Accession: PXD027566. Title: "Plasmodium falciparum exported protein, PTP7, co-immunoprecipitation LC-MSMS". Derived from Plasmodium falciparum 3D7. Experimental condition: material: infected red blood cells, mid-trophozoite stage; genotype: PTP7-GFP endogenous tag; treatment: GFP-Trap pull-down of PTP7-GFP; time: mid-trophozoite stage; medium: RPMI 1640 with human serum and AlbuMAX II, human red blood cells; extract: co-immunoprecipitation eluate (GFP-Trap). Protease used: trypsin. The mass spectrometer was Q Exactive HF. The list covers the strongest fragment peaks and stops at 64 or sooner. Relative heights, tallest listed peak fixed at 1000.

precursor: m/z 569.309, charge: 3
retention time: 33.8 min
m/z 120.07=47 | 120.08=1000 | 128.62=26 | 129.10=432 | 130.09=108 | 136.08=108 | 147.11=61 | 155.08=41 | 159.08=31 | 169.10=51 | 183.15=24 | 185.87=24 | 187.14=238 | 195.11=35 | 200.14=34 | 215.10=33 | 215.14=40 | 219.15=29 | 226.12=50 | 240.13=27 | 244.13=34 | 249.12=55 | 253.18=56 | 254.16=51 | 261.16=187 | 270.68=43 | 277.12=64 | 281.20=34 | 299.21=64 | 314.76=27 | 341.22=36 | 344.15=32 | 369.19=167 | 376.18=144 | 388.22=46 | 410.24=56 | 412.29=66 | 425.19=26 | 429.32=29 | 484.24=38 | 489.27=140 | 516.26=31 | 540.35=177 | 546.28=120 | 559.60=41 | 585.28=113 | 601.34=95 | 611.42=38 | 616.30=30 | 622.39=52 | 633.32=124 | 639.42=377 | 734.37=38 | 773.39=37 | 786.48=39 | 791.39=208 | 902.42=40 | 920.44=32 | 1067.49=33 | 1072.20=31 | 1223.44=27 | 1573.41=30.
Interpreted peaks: y1 +K (147.11), y2 +N (261.16), y3 +D (376.18), y4 +I (489.27), y5 +G (546.28), y6 +S (633.32), y7 +T (734.37), y8 +G (791.39), b2 +KA (200.14), b3 +V (299.21), b4 +I (412.29), b5 +Q (540.35), b5²⁺ (270.68), b6 +V (639.42), y1-H2O (129.10), y1-NH3 (130.09), y2-NH3 (244.13), y6-NH3 (616.30), y9-H2O (902.42), b3-H2O (281.20), b6-NH3 (622.39), a6 (611.42), internal GT (159.08), internal FE-CO (249.12), internal FE (277.12), internal VIQ (341.22), imm F (120.08)
Putative peptide: KAVIQVFEGTSGIDNK
Posterior probability: 0.99
Modified residues: none
Explained intensity: 67%
Cleavages seen: 13 of 15
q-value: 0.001
Precursor neutral mass: 1704.905 Da
Order taken from the database: K1-A2, F7-E8